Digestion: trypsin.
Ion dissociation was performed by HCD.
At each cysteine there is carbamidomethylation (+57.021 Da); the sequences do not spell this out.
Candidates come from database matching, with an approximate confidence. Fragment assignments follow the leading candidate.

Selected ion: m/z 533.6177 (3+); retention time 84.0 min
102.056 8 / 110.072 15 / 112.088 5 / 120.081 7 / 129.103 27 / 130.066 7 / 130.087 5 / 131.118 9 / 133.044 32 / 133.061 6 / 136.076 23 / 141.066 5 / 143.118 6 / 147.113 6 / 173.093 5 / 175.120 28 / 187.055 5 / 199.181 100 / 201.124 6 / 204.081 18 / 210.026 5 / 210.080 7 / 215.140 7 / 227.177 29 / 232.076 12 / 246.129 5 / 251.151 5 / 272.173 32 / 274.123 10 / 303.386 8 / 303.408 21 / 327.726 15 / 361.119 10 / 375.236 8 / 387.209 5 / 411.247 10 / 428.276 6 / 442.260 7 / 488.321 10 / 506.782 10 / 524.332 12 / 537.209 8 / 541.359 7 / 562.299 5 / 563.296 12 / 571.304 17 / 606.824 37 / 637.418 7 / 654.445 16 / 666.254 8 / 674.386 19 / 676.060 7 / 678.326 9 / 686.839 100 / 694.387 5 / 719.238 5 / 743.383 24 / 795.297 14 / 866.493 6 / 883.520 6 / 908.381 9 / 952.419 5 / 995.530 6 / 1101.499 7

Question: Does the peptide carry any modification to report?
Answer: None to report.

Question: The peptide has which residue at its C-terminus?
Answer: Arginine (R)

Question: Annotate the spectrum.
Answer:
175.120 y1
272.173 y2
428.276 y3
541.359 y4
654.445 y5
327.726 y5^2+
883.520 y7
442.260 y7^2+
506.782 y8^2+
571.304 y9^2+
606.824 y10^2+
686.839 y11^2+
743.383 y12^2+
227.177 b2
387.209 b3
411.247 y3-NH3
524.332 y4-NH3
637.418 y5-NH3
866.493 y7-NH3
995.530 y8-NH3
562.299 y9-H2O^2+
678.326 y11-NH3^2+
199.181 a2
204.081 int(CA-CO)
232.076 int(CA)
246.129 int(LC-CO)
274.123 int(LC)
361.119 int(CAE)
102.056 immonium E
112.088 immonium R-NH3
133.044 immonium C(cam)

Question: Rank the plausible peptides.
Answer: ILCAEENDIIRPR [secure]
Likely co-fragmented peptide: DSIKHILEESCDR (3+), giving y4 537.209, y5 666.254, b6 694.387, y6 795.297, y7 908.381